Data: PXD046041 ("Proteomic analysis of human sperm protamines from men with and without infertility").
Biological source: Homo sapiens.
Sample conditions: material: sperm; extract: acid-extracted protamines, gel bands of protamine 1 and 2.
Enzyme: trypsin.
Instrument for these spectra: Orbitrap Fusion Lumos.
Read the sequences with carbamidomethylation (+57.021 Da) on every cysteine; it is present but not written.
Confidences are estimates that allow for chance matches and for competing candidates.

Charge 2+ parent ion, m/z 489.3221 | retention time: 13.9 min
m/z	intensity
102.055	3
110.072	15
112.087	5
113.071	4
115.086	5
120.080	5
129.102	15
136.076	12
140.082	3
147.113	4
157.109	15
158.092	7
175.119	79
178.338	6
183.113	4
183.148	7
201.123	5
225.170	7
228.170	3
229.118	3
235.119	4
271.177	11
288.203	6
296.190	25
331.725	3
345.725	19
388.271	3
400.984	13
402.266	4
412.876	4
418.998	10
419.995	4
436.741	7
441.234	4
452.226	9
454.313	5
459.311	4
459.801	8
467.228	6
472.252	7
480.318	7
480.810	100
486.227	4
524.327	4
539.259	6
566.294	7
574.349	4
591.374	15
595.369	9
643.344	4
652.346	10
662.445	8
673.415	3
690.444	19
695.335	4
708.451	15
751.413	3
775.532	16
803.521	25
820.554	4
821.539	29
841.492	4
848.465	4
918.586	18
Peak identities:
mz,ion
480.810,p-NH3++
175.119,y(1)
821.539,y(7)
803.521,b(7)
296.190,b(5)++
345.725,b(6)++
690.444,b(6)
775.532,a(7)
591.374,b(5)
110.072,Imm-H
708.451,y(6)
157.109,y(1)-H2O
271.177,y(2)-NH3
595.369,y(5)
662.445,a(6)
158.092,y(1)-NH3
480.318,p-H2O++
288.203,y(2)
112.087,Imm-R-NH3
454.313,b(4)
402.266,b(7)++
574.349,b(5)-NH3
524.327,y(4)
673.415,b(6)-NH3
Top candidate: RLIAHVIR
Certainty: firm
Theoretical neutral mass: 976.6294 Da
Share of listed intensity explained: 65%
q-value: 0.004
Precursor neutral mass: 976.630 Da
Residues whose order the peaks leave open: none